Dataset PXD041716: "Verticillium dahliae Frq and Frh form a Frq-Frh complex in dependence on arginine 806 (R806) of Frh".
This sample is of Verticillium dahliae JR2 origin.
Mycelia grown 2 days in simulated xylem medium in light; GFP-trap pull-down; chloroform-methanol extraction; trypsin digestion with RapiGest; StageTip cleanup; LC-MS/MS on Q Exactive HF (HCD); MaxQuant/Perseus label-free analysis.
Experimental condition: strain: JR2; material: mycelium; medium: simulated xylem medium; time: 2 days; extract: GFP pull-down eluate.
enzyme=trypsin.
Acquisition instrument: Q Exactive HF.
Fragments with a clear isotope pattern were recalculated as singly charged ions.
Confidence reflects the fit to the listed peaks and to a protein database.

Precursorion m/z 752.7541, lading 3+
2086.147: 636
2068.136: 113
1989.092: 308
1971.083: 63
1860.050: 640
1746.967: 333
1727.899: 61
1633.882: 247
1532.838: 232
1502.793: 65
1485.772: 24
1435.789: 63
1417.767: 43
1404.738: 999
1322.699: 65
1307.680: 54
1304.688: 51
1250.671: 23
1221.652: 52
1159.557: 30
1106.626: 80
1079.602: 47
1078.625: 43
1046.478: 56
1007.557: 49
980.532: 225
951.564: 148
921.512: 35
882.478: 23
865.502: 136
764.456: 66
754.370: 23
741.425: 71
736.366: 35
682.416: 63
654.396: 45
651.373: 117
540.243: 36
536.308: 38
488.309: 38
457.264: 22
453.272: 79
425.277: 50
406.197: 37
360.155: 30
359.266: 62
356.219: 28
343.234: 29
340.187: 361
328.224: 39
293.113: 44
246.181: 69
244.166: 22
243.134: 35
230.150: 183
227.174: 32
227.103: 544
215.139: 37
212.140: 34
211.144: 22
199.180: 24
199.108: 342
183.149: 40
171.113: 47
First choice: AVPELLTKPGGNVDTIYELVK (near certain, 99%)
PTMs: none | Precursor error: -0.4 ppm | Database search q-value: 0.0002 | Neutral mass: 2255.240 Da
Peak assignments: 171.113 (b2), 199.108 (internal PE-CO), 199.180 (internal LL-CO), 212.140 (internal TK-H2O), 215.139 (internal LT), 227.103 (internal PE), 227.174 (internal LL), 230.150 (internal TK), 243.134 (internal EL), 246.181 (y2), 293.113 (internal YE), 328.224 (internal LLT), 340.187 (internal PEL), 343.234 (internal LTK), 356.219 (internal ELL), 359.266 (y3), 406.197 (internal IYE), 453.272 (internal PELL), 457.264 (internal ELLT), 488.309 (y4), 540.243 (internal PGGNVD), 651.373 (y5), 682.416 (internal PELLTK), 764.456 (y6), 865.502 (y7), 980.532 (y8), 1079.602 (y9), 1250.671 (y11), 1307.680 (y12), 1404.738 (y13), 1532.838 (y14), 1633.882 (y15), 1746.967 (y16), 1860.050 (y17), 1971.083 (y18-H2O), 1989.092 (y18), 2068.136 (y19-H2O), 2086.147 (y19)